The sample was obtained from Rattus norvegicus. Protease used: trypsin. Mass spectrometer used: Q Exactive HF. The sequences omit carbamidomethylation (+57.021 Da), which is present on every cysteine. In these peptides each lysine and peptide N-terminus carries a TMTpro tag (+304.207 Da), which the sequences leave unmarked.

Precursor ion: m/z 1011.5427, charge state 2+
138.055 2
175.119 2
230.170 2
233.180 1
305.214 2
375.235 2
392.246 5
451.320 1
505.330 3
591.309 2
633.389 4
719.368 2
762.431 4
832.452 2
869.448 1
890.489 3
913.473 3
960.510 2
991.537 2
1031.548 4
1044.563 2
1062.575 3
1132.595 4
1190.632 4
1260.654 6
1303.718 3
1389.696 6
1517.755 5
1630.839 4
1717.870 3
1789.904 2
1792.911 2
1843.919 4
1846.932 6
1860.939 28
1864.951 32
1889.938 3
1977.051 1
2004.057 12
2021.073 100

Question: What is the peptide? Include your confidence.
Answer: SLQEQTAQLQSELSR
ID confidence: confident, 99%

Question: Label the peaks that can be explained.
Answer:
175.119,y(1)
375.235,y(3)
591.309,y(5)
719.368,y(6)
832.452,y(7)
960.510,y(8)
1031.548,y(9)
1132.595,y(10)
1260.654,y(11)
1389.696,y(12)
1517.755,y(13)
1630.839,y(14)
392.246,b(1)
505.330,b(2)
633.389,b(3)
762.431,b(4)
890.489,b(5)
991.537,b(6)
1062.575,b(7)
1190.632,b(8)
1303.718,b(9)
1044.563,b(7)-H2O
305.214,cleaved tag

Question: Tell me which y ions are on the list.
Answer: y1, y3, y5, y6, y7, y8, y9, y10, y11, y12, y13 and y14.

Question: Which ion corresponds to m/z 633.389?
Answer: What appears at m/z 633.389 is b(3), namely the first 3 residues (SLQ), charge 1+.

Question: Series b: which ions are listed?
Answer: b1, b2, b3, b4, b5, b6, b7, b8 and b9.

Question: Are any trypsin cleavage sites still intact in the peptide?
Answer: None.